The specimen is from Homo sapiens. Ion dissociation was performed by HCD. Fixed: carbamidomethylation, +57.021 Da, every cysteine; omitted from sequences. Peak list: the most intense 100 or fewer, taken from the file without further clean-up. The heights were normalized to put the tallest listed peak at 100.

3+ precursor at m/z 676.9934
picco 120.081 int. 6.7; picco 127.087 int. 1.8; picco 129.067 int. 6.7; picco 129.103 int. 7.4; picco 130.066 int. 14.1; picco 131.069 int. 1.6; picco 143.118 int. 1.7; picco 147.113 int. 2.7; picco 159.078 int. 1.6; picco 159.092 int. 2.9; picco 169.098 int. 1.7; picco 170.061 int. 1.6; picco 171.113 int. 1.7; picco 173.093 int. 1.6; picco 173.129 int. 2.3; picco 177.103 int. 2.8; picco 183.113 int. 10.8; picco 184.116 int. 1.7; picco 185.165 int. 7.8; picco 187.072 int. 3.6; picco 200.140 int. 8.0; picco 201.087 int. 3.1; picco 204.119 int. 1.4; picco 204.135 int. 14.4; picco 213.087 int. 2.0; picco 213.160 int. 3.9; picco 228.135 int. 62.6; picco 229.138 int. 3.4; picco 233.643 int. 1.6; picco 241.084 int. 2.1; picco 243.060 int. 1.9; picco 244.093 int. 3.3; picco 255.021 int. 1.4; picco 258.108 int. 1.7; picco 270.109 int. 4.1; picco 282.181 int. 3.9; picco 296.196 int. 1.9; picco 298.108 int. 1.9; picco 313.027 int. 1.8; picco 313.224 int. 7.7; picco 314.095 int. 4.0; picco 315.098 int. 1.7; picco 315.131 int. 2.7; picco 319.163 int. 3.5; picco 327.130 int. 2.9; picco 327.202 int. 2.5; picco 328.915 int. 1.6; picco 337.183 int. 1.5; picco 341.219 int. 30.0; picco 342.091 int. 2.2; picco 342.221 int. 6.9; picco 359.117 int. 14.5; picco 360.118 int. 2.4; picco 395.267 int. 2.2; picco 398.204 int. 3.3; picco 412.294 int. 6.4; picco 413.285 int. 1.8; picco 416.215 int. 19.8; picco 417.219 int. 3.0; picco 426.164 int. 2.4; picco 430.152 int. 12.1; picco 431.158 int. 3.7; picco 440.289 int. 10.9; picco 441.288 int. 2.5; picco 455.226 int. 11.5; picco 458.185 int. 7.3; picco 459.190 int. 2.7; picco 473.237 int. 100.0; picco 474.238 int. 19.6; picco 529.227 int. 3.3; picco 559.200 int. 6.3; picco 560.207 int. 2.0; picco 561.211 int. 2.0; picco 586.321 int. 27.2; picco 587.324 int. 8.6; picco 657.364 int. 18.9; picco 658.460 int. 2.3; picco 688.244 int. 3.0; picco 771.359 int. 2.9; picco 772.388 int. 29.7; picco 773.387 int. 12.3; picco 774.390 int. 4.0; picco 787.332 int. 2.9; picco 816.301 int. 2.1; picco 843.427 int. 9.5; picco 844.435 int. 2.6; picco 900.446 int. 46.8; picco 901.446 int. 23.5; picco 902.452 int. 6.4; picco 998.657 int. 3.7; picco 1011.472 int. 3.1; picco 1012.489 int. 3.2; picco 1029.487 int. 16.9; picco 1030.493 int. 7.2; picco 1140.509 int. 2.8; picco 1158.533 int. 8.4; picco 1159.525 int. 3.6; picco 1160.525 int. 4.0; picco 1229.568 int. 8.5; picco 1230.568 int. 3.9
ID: AVLVCAWAEEGADALGPDGK (prob. 0.90)
Mods: only the fixed ones | Formula: C88H137N23O30S | Calculated monoisotopic mass: 2027.9622 Da | Intensity explained: 61% | Bonds covered: 14 of 19 | Protein: Ketohexokinase (KHK, P50053) | Residues: 219-238
Ion assignments:
- 129.067: int GA
- 129.103: y1-18
- 143.118: a2
- 147.113: y1
- 159.078: int EG-28
- 159.092: W immonium
- 171.113: b2
- 173.093: int AE-28
- 185.165: int VL-28
- 187.072: int EG
- 201.087: int AE
- 204.135: y2
- 213.087: int PD
- 213.160: int VL
- 244.093: int GAD
- 258.108: int EGA
- 270.109: int GPD
- 315.131: int GADA
- 319.163: y3
- 327.130: int GPDG
- 398.204: y4-18
- 416.215: y4
- 417.219: y4 M+1
- 455.226: y5-18
- 473.237: y5
- 474.238: y5 M+1
- 586.321: y6
- 587.324: y6 M+1
- 657.364: y7
- 772.388: y8
- 773.387: y8 M+1
- 774.390: y8 M+2
- 843.427: y9
- 844.435: y9 M+1
- 900.446: y10
- 901.446: y10 M+1
- 902.452: y10 M+2
- 1011.472: y11-18
- 1029.487: y11
- 1030.493: y11 M+1
- 1158.533: y12
- 1229.568: y13
- 1230.568: y13 M+1